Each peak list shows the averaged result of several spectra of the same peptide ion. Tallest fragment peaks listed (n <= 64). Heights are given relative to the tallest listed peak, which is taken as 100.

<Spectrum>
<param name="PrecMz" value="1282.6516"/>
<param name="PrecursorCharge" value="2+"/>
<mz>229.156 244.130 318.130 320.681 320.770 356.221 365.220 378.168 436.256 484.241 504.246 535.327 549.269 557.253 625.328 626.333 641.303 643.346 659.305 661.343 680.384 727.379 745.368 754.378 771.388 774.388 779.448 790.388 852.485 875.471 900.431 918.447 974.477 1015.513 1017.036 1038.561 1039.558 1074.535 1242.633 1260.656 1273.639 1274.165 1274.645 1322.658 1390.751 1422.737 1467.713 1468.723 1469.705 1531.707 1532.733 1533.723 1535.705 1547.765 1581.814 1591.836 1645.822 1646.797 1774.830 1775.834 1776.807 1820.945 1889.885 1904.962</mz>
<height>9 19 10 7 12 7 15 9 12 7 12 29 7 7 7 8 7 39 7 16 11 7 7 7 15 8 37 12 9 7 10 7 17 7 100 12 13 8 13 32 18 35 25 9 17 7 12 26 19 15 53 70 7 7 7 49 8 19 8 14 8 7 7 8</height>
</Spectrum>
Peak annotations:
y6 661.343
b7 745.368
b15++ 774.388
y7 790.388
y20++ 1017.036
y11 1074.535
b12 1242.633
precursor-H2O++ 1273.639
precursor-NH3++ 1274.165
precursor-NH3++ 13C 1274.645
y13 1322.658
b15 1547.765
y16 1591.836
Ranking: {"TALMDGRLDAVVFTGGIGENAAMVR": "90%"}
Mods: none; Elemental formula: C109H182N32O35S2; Explained intensity: 30%; Bonds covered: 8 of 24; Source protein: Acetate kinase (ackA, P0A6A3); Residues the ladder does not order: T1-D5, G6-R7, L8-D9, A10-V12, F13-T14, G16-G18, N20-R25

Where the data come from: organism=Escherichia coli. MS/MS fragmentation: HCD.